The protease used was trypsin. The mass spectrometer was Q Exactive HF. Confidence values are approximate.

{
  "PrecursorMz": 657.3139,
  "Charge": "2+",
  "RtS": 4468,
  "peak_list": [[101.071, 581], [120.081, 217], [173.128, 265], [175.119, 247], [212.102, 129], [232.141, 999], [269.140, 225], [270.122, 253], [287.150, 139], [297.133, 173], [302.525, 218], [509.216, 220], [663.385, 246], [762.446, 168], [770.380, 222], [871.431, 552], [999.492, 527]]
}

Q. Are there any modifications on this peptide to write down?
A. The answer is no.

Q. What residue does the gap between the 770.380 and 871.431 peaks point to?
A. Gap: 101.051 | Match: threonine (T) | Residue mass: 101.048

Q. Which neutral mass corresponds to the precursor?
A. Neutral mass: 1312.613 Da; formula: (m/z − 1.00728) × 2.

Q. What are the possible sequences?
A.
  QWQTLFYDGR [0.90]

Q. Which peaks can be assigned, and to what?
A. [(101.071, "a(1)"), (120.081, "imm. F"), (175.119, "y(1)"), (232.141, "y(2)"), (287.150, "a(2)"), (297.133, "b(2)-H2O"), (770.380, "y(6)"), (871.431, "y(7)"), (999.492, "y(8)")]

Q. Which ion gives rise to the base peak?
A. The m/z 232.141 peak is y(2), meaning the last 2 residues (GR), charge 1+.

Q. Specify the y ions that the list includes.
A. y1, y2, y6, y7 and y8.